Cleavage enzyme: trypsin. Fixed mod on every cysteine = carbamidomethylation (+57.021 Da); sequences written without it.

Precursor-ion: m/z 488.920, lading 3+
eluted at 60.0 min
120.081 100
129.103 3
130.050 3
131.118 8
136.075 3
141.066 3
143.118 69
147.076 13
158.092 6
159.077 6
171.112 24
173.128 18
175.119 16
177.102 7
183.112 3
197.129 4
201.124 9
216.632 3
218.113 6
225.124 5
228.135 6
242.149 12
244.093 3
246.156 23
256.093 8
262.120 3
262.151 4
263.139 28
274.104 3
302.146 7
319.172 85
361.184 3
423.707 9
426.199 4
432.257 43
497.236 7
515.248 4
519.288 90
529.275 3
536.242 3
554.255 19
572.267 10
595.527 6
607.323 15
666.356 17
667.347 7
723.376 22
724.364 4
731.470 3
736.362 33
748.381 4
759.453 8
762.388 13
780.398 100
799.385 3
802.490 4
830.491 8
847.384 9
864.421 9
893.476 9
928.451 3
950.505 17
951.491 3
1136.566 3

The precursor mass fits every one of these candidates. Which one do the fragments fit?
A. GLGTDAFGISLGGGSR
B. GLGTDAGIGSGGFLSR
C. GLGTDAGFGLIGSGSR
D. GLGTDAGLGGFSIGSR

D, sequence GLGTDAGLGGFSIGSR.

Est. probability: 0.99
Assigned peaks:
* 120.081 = immonium F
* 780.398 = y8
* 519.288 = y5
* 319.172 = y3
* 143.118 = a2
* 432.257 = y4
* 171.112 = b2
* 723.376 = y7
* 554.255 = b7-H2O
* 173.128 = internal-SI-CO
* 950.505 = y10
* 666.356 = y6
* 175.119 = y1
* 762.388 = y8-H2O
* 242.149 = internal-AGL
* 572.267 = b7
* 201.124 = internal-SI
* 893.476 = y9
* 256.093 = internal-GTD-H2O
* 302.146 = y3-NH3
* 497.236 = b6-H2O
* 158.092 = y1-NH3
* 159.077 = internal-GT
* 228.135 = b3
* 724.364 = b9-H2O
* 262.151 = y2
* 426.199 = b5-H2O
* 515.248 = b6
* 183.112 = internal-SI-H2O
* 244.093 = internal-DAG
* 141.066 = internal-GT-H2O
* 216.632 = y4++
* 274.104 = internal-GTD
* 928.451 = b11-H2O
* 1136.566 = y12
* 262.120 = internal-GGF